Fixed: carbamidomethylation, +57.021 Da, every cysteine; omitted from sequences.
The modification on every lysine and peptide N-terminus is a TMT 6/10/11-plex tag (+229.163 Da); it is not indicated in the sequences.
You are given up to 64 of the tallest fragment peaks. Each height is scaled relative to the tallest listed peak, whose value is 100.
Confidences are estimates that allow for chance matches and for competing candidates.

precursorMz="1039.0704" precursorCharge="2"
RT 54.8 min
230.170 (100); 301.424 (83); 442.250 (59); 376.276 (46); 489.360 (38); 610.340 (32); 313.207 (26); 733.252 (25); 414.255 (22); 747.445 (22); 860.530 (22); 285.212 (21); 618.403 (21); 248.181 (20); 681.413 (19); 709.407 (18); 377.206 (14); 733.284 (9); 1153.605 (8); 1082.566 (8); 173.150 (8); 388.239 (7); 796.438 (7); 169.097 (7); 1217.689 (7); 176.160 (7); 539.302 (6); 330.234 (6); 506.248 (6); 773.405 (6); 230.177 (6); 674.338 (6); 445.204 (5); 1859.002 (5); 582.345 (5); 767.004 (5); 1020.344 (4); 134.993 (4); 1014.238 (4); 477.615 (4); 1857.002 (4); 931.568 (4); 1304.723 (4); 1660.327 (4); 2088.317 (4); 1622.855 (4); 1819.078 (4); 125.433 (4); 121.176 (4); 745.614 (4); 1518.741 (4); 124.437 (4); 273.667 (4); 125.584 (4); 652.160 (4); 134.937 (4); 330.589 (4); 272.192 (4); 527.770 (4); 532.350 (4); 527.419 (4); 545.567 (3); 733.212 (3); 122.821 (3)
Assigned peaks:
y1 +K	376.276
y2 +L	489.360
y3 +E	618.403
y4 +E	747.445
y5 +I	860.530
y6 +A	931.568
y9 +SQA	1217.689
y10 +S	1304.723
b1 +M[+15.9949]	377.206
b2 +E	506.248
b4 +PA	674.338
b5 +V	773.405
b2-CH4SO	442.250
b3-CH4SO	539.302
b4-CH4SO	610.340
b5-CH4SO	709.407
b6-CH4SO	796.438
b9-CH4SO	1082.566
b10-CH4SO	1153.605
whole tag	230.170
Peptide: M[+15.9949]EPAVSSQAAIEELK
Est. probability: 0.99
Explained intensity: 53%
Bond coverage: 11 of 14
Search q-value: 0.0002
From protein: SH3 domain-containing kinase-binding protein 1 (Sh3kbp1, Q8R550)
Position in protein: 643-657
Taxon: Mus musculus
Measured neutral mass: 2076.126 Da

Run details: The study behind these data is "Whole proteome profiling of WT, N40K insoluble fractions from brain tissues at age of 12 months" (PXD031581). The origin of the sample is Mus musculus. Conditions of this sample: run type: fraction series; material: hippocampus; time: 12 months of age; extract: RIPA-insoluble fraction (8 M urea, 2% SDS); tmt mix: wild type and N40K transgenic; fraction: 36. For digestion, trypsin was used. Instrument: Q Exactive HF (fragmentation by HCD).